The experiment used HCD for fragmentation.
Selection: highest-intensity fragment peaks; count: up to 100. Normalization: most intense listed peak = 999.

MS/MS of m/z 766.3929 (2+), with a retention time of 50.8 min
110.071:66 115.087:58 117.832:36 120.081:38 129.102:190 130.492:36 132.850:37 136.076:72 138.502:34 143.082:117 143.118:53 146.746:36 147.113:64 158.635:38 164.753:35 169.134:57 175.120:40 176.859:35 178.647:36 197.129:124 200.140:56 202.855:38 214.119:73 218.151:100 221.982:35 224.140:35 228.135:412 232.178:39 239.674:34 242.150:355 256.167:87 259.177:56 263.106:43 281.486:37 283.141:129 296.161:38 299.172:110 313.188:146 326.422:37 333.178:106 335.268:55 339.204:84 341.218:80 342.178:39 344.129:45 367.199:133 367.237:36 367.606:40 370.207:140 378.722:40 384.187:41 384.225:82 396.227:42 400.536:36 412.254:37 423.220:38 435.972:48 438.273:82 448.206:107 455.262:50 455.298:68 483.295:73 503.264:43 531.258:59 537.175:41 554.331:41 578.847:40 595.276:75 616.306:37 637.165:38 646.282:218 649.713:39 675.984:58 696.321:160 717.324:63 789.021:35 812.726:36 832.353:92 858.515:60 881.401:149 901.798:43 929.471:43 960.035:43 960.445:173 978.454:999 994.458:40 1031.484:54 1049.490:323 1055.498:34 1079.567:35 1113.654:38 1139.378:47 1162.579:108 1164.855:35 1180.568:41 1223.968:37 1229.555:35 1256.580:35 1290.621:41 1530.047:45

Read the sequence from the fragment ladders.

For the precursor at m/z 766.3929 in charge state 2+, the neutral mass is 1530.771 Da.

For the y series, read from the C-terminus and start from water plus a proton (19.018):
y1 147.113: +128.095 = K
y? 333.178: +186.065 = a gap that may be W, or A + D, or E + G (this step gives no order)
y? 448.206: +115.028 = D
y? 595.276: +147.070 = F
y? 696.321: +101.045 = T
y? 881.401: +185.080 = a gap that may be A + N, or G + Q (this step gives no order)
y? 978.454: +97.053 = P
y? 1049.490: +71.036 = A
y? 1162.579: +113.089 = L/I
End of the y ladder to MH+: 369.20 = residues not identified by this step

From a start of one proton (1.007), the b ions read from the N-terminal end:
b2 143.082: +142.075 = a gap consistent with A + A
b3 242.150: +99.068 = V
b4 370.207: +128.057 = Q
b5 483.295: +113.088 = L/I
b6 554.331: +71.036 = A

These singly charged ions give only part of the sequence: [142.075]VQLAP[185.080]TFD[186.065]K. L is written for L/I.

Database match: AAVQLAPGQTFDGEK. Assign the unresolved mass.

142.075 Da is AA, whose residues add up to 142.074.
185.080 Da is GQ, whose residues add up to 185.080.
186.065 Da is GE, whose residues add up to 186.064.
The peptide's calculated mass is 1530.768 Da.

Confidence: 0.99
Annotation: 147.113 y1 +K; 333.178 y3 +GE; 448.206 y4 +D; 595.276 y5 +F; 696.321 y6 +T; 881.401 y8 +GQ; 978.454 y9 +P; 1049.490 y10 +A; 1162.579 y11 +L; 143.082 b2 +AA; 242.150 b3 +V; 370.207 b4 +Q; 483.295 b5 +L; 554.331 b6 +A; 129.102 y1-H2O; 960.445 y9-H2O; 1031.484 y10-H2O; 224.140 b3-H2O; 115.087 a2; 455.298 a5; 283.141 int PGQ; 299.172 int AVQ; 313.188 int QLA; 339.204 int LAPG; 341.218 int VQL; 384.187 int PGQT; 412.254 int AVQL; 531.258 int PGQTF; 646.282 int PGQTFD; 120.081 imm(F)